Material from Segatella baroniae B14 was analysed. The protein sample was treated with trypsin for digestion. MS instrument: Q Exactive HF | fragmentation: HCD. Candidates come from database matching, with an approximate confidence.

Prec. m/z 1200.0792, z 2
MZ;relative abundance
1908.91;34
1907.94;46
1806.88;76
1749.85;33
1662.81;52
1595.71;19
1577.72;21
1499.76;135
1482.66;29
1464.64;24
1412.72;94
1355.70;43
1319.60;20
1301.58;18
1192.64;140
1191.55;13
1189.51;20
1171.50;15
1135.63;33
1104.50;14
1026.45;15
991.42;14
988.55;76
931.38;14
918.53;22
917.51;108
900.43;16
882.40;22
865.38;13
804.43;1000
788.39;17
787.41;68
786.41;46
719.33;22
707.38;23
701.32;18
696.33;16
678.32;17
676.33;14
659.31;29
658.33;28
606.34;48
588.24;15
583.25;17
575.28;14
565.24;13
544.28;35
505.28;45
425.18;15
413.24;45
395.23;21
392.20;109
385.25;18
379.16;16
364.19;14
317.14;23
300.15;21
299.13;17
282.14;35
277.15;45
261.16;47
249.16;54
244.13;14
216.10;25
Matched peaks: y2+ +NK at 261.16 | y3+ +M at 392.20 | y4+ +I at 505.28 | y6+ +TT at 707.38 | y7+ +P at 804.43 | y8+ +I at 917.51 | y9+ +A at 988.55 | y10+ +F at 1135.63 | y11+ +G at 1192.64 | y12+ +Y at 1355.70 | y13+ +G at 1412.72 | y14+ +S at 1499.76 | y15+ +Y at 1662.81 | y16+ +S at 1749.85 | y17+ +G at 1806.88 | y18+ +T at 1907.94 | b2+ +LY at 277.15 | b3+ +S at 364.19 | b14+ at 1482.66 | y2-NH3+ at 244.13 | y7-H2O+ at 786.41 | y7-NH3+ at 787.41 | b5-H2O+ at 575.28 | b7-H2O+ at 719.33 | b8-H2O+ at 882.40 | b10-H2O+ at 1026.45 | b11-H2O+ at 1189.51 | b14-H2O+ at 1464.64 | b15-H2O+ at 1577.72 | a2+ at 249.16 | internal SQ at 216.10 | internal PTT-H2O at 282.14 | internal SQT-H2O at 299.13 | internal PTT at 300.15 | internal SQT at 317.14 | internal YSQ at 379.16 | internal IPTT at 413.24 | internal GYGF at 425.18 | internal PTTIM at 544.28
Candidates:
1. LYSQTGSYSGYGFAIPTTIMNK	0.99
PTMs: none
Molecular formula: C109H163N25O34S
Calculated monoisotopic mass: 2398.1515 Da
Error: -3.2 ppm
Explained intensity: 85%
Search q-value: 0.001
Source protein: Probable periplasmic serine endoprotease DegP-like (htrA, D8DWJ3)
Protein's organism: Segatella baroniae
Precursor neutral mass: 2398.144 Da
Order not shown by the fragments: L1-Y2, N21-K22